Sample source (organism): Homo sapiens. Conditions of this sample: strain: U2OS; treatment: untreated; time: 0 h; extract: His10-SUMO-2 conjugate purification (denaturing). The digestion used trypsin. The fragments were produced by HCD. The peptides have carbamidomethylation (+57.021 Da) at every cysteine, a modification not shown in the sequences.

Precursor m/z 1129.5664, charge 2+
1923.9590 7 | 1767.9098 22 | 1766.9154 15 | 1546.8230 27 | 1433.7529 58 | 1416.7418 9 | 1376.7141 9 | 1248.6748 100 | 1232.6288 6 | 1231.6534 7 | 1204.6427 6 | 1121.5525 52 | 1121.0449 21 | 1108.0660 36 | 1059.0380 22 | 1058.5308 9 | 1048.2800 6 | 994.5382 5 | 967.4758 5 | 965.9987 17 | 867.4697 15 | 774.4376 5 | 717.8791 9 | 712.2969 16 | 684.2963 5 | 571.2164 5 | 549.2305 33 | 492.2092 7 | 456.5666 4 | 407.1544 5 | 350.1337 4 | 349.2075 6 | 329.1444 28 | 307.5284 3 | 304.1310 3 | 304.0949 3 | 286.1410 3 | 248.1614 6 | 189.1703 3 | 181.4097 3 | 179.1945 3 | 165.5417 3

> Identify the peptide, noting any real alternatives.
(+43.01)-VGEYGYLGQPNAVRTNFTTK (99%)

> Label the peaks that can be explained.
248.16 → y2
349.21 → y3
867.47 → y7
1248.67 → y11
1376.71 → y12
1433.75 → y13
1546.82 → y14
1766.92 → y16
1058.53 → y19²⁺
329.14 → b3
492.21 → b4
549.23 → b5
712.30 → b6
1231.65 → y11-NH3
1416.74 → y13-NH3
684.30 → a6
1121.04 → prec-NH3²⁺
350.13 → internal GEY
407.15 → internal GEYG
1121.55 → prec-NH3²⁺ iso1
1767.91 → y16 iso1

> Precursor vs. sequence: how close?
The theoretical value, m/z 1129.5636, yields a relative error of +2.4 ppm.

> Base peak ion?
m/z 1248.6748 is y11: the last 11 residues (PNAVRTNFTTK), charge 1+.

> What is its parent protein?
Homeobox protein Hox-A1 (HOXA1, P49639), residues 220 to 239.